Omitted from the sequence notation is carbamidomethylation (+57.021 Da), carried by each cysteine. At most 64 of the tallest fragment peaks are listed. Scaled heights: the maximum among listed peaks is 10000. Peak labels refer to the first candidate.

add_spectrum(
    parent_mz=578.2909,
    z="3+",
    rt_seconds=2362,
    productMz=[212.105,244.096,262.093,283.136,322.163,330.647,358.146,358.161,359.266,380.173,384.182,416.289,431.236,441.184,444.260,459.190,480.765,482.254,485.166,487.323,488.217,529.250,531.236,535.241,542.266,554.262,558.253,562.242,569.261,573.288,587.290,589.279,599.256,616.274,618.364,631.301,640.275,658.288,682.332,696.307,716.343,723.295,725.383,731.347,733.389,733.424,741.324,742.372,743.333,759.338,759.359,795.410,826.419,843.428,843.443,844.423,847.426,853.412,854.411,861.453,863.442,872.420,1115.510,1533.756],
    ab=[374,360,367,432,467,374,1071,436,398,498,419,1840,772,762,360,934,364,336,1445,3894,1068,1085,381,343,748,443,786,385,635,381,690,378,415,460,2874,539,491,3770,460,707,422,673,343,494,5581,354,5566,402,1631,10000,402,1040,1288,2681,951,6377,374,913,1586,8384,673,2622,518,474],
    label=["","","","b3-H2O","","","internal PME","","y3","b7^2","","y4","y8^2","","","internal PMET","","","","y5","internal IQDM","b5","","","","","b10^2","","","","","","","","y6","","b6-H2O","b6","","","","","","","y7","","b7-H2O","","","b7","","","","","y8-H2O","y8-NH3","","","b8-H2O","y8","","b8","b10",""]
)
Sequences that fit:
* DGKPMETIQDMAGLVK, 99%
PTMs: none
Elemental formula: C73H125N19O25S2
Theoretical neutral mass: 1731.8535 Da
Mass error: -1.5 ppm
Intensity explained: 71%
Bonds covered: 9 of 15
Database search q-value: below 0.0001
Species: Caulobacter vibrioides
Precursor neutral mass: 1731.851 Da
Stretches of unproven order: D1-M5, L14-K16

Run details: Organism(s): Caulobacter vibrioides NA1000. Conditions of this sample: strain: NA1000; material: whole cells. Protease for the digest: trypsin. What were the spectra measured on? timsTOF Pro.